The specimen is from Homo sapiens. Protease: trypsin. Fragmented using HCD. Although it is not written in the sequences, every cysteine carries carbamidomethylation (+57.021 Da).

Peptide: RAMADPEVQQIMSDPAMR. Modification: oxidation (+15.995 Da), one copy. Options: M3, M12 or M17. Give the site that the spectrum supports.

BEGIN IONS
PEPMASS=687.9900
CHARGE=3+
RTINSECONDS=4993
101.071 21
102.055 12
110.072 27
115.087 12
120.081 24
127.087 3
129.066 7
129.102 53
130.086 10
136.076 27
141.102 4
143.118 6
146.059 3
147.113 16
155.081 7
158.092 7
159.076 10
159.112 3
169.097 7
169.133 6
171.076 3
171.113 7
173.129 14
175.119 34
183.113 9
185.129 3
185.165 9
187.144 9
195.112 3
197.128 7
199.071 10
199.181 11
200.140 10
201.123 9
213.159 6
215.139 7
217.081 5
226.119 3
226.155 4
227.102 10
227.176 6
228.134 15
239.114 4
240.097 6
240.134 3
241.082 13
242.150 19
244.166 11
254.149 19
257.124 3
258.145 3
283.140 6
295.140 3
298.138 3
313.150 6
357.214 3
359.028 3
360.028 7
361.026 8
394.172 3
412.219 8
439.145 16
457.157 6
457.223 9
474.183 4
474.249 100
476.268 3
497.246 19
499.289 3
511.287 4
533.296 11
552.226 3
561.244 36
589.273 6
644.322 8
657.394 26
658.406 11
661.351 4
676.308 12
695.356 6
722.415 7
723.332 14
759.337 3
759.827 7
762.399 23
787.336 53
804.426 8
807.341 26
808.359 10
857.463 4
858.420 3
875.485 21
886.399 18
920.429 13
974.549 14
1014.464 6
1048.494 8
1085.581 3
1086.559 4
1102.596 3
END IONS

The site is M3, that is, RAM[+15.9949]ADPEVQQIMSDPAMR. Agreement with b5 at 561.244, b7 at 787.336 and y7 at 807.341 is found for M3 but not for M12. Putting the modification on M3 matches y4 at 474.249, b5 at 561.244 and b7 at 787.336; putting it on M17 does not.

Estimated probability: 99%
Explained peaks:
mz,ion
101.071,immonium Q
102.055,immonium E
158.092,y1-NH3
175.119,y1
295.140,y5²⁺
394.172,b7²⁺
457.223,y4-NH3
474.249,y4
497.246,b5-CH4SO
561.244,b5
589.273,y5
676.308,y6
759.337,a7
787.336,b7
807.341,y7
886.399,b8
920.429,y8
1014.464,b9
1048.494,y9